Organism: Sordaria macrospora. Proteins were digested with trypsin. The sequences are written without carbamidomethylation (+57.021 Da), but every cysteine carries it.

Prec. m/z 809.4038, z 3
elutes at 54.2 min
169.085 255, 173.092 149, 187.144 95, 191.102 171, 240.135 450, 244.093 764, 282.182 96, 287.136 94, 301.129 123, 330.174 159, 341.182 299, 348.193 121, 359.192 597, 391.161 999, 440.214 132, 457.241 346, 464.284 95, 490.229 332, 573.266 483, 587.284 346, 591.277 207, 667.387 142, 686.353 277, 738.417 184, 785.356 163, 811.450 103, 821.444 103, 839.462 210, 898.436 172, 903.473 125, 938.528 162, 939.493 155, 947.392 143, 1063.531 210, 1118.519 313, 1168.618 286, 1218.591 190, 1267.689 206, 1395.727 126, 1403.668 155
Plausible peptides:
#1 GKGDVPIATVTEVQGQAEESAPAAT [0.90]
Calculated mass: 2425.1973 Da
Cleavages seen: 8 of 24
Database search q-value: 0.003
Protein's organism: Sordaria macrospora
Precursor neutral mass: 2425.190 Da
Specificity: one end was not made by the enzyme
Order not fixed by the main ion series: G1-V5, P6-A8, T11-E12, Q14-A21, P22-A23, A24-T25
Fragment matches:
359.192 y_4
240.135 internal APA
457.241 b_5
341.182 y_4-H2O
1168.618 b_12
839.462 b_9
1267.689 b_13
738.417 b_8
191.102 y_2
938.528 b_10
173.092 y_2-H2O
440.214 b_5-NH3
821.444 b_9-H2O
282.182 internal PIA